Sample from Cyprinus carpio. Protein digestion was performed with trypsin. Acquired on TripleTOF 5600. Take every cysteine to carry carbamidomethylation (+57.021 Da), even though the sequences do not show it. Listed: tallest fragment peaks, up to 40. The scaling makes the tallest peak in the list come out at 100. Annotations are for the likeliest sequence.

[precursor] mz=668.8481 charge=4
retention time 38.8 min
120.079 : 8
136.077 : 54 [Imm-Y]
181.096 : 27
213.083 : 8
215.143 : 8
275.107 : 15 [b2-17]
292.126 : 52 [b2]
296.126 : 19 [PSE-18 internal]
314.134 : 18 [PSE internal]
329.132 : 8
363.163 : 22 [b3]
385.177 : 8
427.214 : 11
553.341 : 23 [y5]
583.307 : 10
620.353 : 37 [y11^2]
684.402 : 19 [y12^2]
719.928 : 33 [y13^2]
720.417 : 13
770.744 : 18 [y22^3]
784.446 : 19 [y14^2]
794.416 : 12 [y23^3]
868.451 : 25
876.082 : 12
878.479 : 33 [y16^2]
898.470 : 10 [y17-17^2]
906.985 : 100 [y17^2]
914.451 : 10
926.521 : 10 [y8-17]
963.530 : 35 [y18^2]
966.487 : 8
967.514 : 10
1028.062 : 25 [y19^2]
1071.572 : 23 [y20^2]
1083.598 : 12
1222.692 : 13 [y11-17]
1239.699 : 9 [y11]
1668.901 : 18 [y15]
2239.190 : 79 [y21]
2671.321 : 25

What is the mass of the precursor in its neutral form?
Using (m/z − 1.00728) × 4, the mass is 2671.363 Da.

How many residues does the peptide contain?
It contains 25 residues.

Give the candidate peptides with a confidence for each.
YQAAPSELGSTEAKPAQAYRPPALR
Chance of being right: 99%

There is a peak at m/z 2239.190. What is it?
The ion y21 gives the peak at m/z 2239.190; it corresponds to the last 21 residues (PSELGSTEAKPAQAYRPPALR), charge 1+.

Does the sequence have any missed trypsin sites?
No.